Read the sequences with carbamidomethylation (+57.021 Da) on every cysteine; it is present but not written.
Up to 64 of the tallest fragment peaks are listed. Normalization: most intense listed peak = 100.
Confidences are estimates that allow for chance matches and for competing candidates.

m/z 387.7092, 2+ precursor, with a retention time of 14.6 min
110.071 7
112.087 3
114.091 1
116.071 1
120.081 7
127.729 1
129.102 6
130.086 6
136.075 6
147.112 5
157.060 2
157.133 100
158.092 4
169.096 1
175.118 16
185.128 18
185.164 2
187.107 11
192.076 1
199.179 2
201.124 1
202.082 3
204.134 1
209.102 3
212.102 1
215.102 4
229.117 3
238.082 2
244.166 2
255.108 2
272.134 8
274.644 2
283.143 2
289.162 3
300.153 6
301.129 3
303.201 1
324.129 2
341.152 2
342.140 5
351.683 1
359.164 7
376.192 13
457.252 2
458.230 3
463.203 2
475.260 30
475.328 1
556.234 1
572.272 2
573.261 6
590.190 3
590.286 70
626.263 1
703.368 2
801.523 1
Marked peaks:
- a2+, 157.133
- y5+, 590.286
- y4+, 475.260
- b2+, 185.128
- y1+, 175.118
- y3+, 376.192
- int(VS), 187.107
- y2-NH3+, 272.134
- y3-NH3+, 359.164
- b3+, 300.153
- y5-NH3+, 573.261
- y1-NH3+, 158.092
- int(DV), 215.102
- int(SN), 202.082
- y4-NH3+, 458.230
- R-NH3 immonium, 112.087
- int(ID), 229.117
- y2+, 289.162
- y5-H2O+, 572.272
- y4-H2O+, 457.252
- y6+, 703.368
- int(ID-CO), 201.124
- int(VS-H2O), 169.096
Leading candidate: AIDVSNR
Posterior probability: 0.99
Runners-up: none close
Chemical formula: C31H55N11O12 | Backbone bonds with an ion: 6 of 6 | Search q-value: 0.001 | Source protein: Aldehyde dehydrogenase 5, mitochondrial (DASC09_041190, A0AAV5QQU9) | Precursor neutral mass: 773.404 Da

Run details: Peptides were generated by digestion with trypsin. For these measurements the instrument was Q Exactive and fragmentation was done by HCD.